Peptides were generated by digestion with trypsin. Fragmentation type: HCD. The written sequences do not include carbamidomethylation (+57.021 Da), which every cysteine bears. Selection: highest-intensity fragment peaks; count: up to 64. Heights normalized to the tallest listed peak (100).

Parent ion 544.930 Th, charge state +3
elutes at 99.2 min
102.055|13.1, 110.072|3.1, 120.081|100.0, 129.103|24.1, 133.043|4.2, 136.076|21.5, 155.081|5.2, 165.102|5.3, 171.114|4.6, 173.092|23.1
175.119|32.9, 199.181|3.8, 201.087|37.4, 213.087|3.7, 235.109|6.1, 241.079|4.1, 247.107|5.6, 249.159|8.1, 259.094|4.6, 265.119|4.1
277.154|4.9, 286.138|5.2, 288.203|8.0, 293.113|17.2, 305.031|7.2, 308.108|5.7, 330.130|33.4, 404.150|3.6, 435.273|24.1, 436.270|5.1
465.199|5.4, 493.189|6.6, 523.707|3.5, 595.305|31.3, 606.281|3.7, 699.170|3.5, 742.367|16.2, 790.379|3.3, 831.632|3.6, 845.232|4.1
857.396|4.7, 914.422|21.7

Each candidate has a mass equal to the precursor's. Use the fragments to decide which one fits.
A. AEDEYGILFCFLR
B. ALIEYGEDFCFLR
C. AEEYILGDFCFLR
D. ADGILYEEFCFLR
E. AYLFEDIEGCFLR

C, peptide AEEYILGDFCFLR.

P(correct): 0.99
Peak labels:
m/z 175.119: y1
m/z 288.203: y2
m/z 435.273: y3
m/z 595.305: y4
m/z 742.367: y5
m/z 857.396: y6
m/z 914.422: y7
m/z 201.087: b2
m/z 330.130: b3
m/z 493.189: b4
m/z 606.281: b5
m/z 173.092: a2
m/z 465.199: a4
m/z 171.114: internal-LG
m/z 249.159: internal-YI-CO
m/z 259.094: internal-EE
m/z 265.119: internal-EY-CO
m/z 277.154: internal-YI
m/z 286.138: internal-LGD
m/z 293.113: internal-EY
m/z 308.108: internal-FC
m/z 102.055: imm E
m/z 120.081: imm F
m/z 133.043: imm C(cam)
m/z 136.076: imm Y